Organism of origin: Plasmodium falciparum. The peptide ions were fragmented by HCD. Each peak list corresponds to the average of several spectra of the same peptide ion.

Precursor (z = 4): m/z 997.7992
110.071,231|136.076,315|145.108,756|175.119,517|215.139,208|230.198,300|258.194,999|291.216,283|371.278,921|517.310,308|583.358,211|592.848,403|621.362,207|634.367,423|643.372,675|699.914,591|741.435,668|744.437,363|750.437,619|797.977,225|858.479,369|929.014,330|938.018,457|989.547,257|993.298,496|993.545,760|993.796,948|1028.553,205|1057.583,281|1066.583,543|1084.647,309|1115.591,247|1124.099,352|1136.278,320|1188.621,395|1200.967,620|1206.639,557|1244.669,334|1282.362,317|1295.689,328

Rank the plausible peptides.
  [iTRAQ4plex]-IIPDK[iTRAQ4plex]TNNTLTIEDSGIGMTK[iTRAQ4plex]NDLINNLGTIAR: very high

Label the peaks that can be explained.
145.11 cleaved tag, 175.12 y_1, 215.14 internal TL, 230.20 a_1, 258.19 b_1, 371.28 b_2, 517.31 y_5, 583.36 b_4, 592.85 b_8²⁺, 634.37 b_9-H2O²⁺, 643.37 b_9²⁺, 699.91 b_10²⁺, 741.44 b_11-H2O²⁺, 744.44 y_7, 750.44 b_11²⁺, 797.98 b_12-H2O²⁺, 858.48 y_8, 929.01 b_14²⁺, 938.02 y_16²⁺, 993.30 p-H2O⁴⁺, 993.55 p-NH3⁴⁺, 993.80 p-NH3⁴⁺ 13C, 1057.58 b_17²⁺, 1066.58 y_19²⁺, 1084.65 y_10, 1115.59 y_20-NH3²⁺, 1124.10 y_20²⁺, 1188.62 y_21²⁺, 1206.64 y_31³⁺, 1295.69 y_23²⁺

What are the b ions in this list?
b1, b2, b4, b8, b9, b10, b11, b14 and b17.

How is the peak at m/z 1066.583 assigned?
Ion y_19²⁺ is the peak at m/z 1066.583: the last 19 residues (SGIGMTKNDLINNLGTIAR), charge 2+.